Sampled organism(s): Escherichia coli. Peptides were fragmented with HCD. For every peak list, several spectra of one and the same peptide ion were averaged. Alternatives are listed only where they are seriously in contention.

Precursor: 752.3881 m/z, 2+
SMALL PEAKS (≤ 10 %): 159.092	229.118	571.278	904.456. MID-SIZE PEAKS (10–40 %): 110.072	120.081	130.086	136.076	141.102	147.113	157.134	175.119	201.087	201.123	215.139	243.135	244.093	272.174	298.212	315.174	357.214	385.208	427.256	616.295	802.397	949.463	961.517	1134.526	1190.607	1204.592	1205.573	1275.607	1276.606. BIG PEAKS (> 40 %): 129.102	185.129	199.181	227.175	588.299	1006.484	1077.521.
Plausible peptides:
1. IAELAGFS(fo)VPENTK: 0.95
Mods: formylation on S8 | Theoretical neutral mass: 1502.7617 Da | Intensity explained: 55% | Bond coverage: 8 of 13 | Source protein: Bifunctional aldehyde-alcohol dehydrogenase AdhE (adhE, P0A9Q7) | Species: Escherichia coli | Residues the ladder does not order: I1-A2, S8-V9, P10-T13
Explained peaks:
* 185.13 = b2+
* 588.30 = y5+
* 129.10 = y1-H2O+
* 1006.48 = y9+
* 1077.52 = y10+
* 120.08 = immonium F
* 157.13 = a2+
* 147.11 = y1+
* 385.21 = int. AELA
* 802.40 = y7+
* 201.09 = int. AE
* 949.46 = y8+
* 215.14 = int. EL-CO
* 130.09 = y1-NH3+
* 1190.61 = y11+
* 427.26 = b4+
* 244.09 = int. EN
* 243.14 = int. EL
* 571.28 = y5-NH3+